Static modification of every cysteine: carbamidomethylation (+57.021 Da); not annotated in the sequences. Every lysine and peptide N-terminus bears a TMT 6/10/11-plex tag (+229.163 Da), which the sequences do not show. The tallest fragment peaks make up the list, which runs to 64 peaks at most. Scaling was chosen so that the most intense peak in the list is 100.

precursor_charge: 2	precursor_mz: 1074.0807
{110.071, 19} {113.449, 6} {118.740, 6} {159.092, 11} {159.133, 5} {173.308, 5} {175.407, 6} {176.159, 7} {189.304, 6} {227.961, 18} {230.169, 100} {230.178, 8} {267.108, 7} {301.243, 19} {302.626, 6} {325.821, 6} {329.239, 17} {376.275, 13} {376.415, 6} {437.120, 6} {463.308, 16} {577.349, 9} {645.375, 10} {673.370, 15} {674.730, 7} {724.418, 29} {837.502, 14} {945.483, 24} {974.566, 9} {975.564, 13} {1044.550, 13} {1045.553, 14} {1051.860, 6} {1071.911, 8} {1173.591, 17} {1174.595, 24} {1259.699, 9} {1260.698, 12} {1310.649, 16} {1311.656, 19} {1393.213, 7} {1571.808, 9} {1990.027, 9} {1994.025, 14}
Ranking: {"VTNENTGVEHIFNSK": 0.99}
Calculated monoisotopic mass: 2146.1424 Da
Precursor mass error: +2.1 ppm
Matched intensity: 70%
Bonds covered: 11 of 14
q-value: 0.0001
Protein: GEO12024p1 (Dmel\CG15019, Q9VZC8)
Residues: 88-102
Protein's organism: Drosophila melanogaster
Matched peaks: 230.17: tag ion; 724.42: y4; 945.48: b7; 1174.60: b9 13C; 110.07: imm(H); 301.24: a1; 1311.66: b10 13C; 1173.59: b9; 329.24: b1; 463.31: y2; 1310.65: b10; 673.37: b4; 837.50: y5; 1045.55: b8 13C; 376.28: y1; 1044.55: b8; 1260.70: y9 13C; 645.38: a4; 1259.70: y9; 577.35: y3; 974.57: y6

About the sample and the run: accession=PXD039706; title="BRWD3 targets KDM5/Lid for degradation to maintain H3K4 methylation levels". The sample was taken from Drosophila melanogaster. 18-24 h embryos lysed in NP40 buffer; anti-HA magnetic bead IP; methanol/chloroform precipitation, trypsin digestion, TMT10plex labelling, pooled; MudPIT (C18/SCX) nanoLC-MS/MS with data-dependent HCD on Orbitrap. Experimental condition: material: embryos; time: 18-24 h after egg laying; extract: anti-HA immunoprecipitation; mixed conditions: BRWD3-HA IP and Oregon-R control IP, 3 replicates each. Digestion: trypsin. The instrument in this experiment was Orbitrap Fusion; ions were fragmented by HCD.